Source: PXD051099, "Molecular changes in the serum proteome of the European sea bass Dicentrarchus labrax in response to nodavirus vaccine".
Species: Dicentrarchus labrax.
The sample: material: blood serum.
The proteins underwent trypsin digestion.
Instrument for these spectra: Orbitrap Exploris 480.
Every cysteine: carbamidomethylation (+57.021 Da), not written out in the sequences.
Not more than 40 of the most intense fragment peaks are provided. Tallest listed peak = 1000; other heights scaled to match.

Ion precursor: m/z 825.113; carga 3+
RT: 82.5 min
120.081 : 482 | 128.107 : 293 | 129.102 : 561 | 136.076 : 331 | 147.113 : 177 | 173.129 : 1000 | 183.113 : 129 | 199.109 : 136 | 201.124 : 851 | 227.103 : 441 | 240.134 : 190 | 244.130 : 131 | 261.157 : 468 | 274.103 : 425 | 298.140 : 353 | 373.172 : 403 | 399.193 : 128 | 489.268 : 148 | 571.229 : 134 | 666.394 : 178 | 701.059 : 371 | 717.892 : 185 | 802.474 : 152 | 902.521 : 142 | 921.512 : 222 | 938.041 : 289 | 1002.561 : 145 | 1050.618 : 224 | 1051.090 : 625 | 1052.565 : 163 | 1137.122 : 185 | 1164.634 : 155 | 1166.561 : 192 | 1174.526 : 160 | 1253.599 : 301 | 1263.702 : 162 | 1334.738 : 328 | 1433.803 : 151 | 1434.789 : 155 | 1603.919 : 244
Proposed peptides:
1. VTGDPEATVGLVAVDKGVYILN[Deamidated]NK (probable)
Modifications: deamidation on N22
Molecular formula: C110H181N27O37
Bond coverage: 14 of 23
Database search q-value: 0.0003
From protein: Complement C3 (LOC127354389, A0A8C4HN87)
Residues: 572-595
Organism: Dicentrarchus labrax
Residues the ladder does not order: V1-T2, G3-D4, T8-V9, G10-L11, D15-K16, G17-I20, L21-N22
Fragment matches: 129.10 y1-H2O, 136.08 imm(Y), 147.11 y1, 173.13 a2, 183.11 b2-H2O, 199.11 PE-CO internal, 201.12 b2, 227.10 PE internal, 240.13 b3-H2O, 244.13 y2-NH3, 261.16 y2, 274.10 TGD internal, 298.14 PEA internal, 373.17 b4, 399.19 PEAT internal, 489.27 y4, 902.52 y17++, 921.51 y8, 938.04 y18++, 1002.56 y19++, 1051.09 y20++, 1137.12 y22++, 1164.63 y10, 1263.70 y11, 1334.74 y12, 1433.80 y13, 1603.92 y15